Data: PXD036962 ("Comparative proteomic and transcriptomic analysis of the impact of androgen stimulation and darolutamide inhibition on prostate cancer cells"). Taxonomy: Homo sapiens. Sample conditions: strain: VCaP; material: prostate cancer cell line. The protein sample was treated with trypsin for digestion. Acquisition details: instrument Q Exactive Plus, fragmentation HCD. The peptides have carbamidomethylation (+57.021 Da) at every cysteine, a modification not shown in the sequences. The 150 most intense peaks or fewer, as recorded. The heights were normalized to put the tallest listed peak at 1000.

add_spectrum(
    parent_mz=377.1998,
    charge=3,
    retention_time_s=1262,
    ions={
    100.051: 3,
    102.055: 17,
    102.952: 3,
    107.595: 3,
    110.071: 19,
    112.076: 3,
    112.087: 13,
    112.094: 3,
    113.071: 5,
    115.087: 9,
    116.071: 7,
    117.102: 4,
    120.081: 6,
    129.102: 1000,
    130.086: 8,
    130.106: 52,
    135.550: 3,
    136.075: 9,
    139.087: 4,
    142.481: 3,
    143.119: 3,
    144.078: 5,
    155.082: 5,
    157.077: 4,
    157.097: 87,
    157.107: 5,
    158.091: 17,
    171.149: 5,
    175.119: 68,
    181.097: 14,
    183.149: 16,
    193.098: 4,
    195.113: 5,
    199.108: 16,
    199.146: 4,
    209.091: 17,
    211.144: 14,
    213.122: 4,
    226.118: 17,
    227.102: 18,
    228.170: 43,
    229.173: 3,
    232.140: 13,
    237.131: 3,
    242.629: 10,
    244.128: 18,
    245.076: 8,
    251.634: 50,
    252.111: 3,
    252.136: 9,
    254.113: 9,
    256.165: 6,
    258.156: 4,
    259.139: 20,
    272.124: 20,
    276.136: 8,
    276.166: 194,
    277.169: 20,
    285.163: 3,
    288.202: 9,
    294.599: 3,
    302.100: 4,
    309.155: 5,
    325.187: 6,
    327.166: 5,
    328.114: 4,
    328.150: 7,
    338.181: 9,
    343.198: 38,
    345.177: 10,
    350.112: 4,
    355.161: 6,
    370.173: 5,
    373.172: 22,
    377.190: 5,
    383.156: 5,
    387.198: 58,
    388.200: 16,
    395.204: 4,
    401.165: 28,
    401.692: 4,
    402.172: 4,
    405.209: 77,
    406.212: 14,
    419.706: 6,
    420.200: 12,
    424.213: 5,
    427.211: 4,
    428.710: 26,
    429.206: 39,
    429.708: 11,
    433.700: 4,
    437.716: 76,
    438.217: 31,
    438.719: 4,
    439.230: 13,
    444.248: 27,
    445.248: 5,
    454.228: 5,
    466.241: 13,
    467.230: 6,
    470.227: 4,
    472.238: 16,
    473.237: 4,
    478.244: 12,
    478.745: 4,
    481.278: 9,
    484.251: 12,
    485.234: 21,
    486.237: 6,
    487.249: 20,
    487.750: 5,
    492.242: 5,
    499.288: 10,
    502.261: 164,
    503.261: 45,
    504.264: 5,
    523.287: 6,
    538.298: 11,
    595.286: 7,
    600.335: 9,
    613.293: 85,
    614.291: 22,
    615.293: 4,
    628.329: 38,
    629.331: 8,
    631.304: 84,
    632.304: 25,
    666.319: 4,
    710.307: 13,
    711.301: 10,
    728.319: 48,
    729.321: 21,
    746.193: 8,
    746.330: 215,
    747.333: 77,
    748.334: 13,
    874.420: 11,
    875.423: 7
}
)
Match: GVVKDEPETR - confident
Formula: C47H80N14O18; Calculated monoisotopic mass: 1128.5775 Da; Bonds covered: 8 of 9; Protein: Insulin-like growth factor 1 receptor (IGF1R, P08069); Residues: 1020-1029; Neutral mass: 1128.578 Da; Order not shown by the fragments: G1-V2
Fragment assignments: y1 = 175.119, y2 = 276.166, y3 = 405.209, y4 = 502.261, y4^2+ = 251.634, y5 = 631.304, y6 = 746.330, y7 = 874.420, y7^2+ = 437.716, y8^2+ = 487.249, b2 = 157.097, b3 = 256.165, b5 = 499.288, b6 = 628.329, b9^2+ = 478.244, y1-H2O = 157.107, y1-NH3 = 158.091, y2-H2O = 258.156, y2-NH3 = 259.139, y3-H2O = 387.198, y4-H2O = 484.251, y4-NH3 = 485.234, y4-H2O^2+ = 242.629, y5-H2O = 613.293, y6-H2O = 728.319, y7-H2O^2+ = 428.710, y7-NH3^2+ = 429.206, b2-H2O = 139.087, b5-H2O = 481.278, a2 = 129.102, a3 = 228.170, a6 = 600.335, VV-CO internal = 171.149, EP-CO internal = 199.108, VV internal = 199.146, EP-H2O internal = 209.091, EP internal = 227.102, KD internal = 244.128, DE internal = 245.076, PET internal = 328.150, VKD internal = 343.198, KDE-H2O internal = 355.161, KDE internal = 373.172, KDEP internal = 470.227, VKDE internal = 472.238, E immonium = 102.055, R-NH3 immonium = 112.087, a2 13C = 130.106, a3 13C = 229.173, y4^2+ 13C = 252.136, y2 13C = 277.169, y3-H2O 13C = 388.200, y3 13C = 406.212, y7-NH3^2+ 13C = 429.708, y7^2+ 13C = 438.217, y7^2+ 13C2 = 438.719, VKDE internal 13C = 473.237, b9^2+ 13C = 478.745, y4-NH3 13C = 486.237, y8^2+ 13C = 487.750, y4 13C = 503.261, y4 13C2 = 504.264, y5-H2O 13C = 614.291, y5-H2O 13C2 = 615.293, b6 13C = 629.331, y5 13C = 632.304, y6-H2O 13C = 729.321, y6 13C = 747.333, y6 13C2 = 748.334, y7 13C = 875.423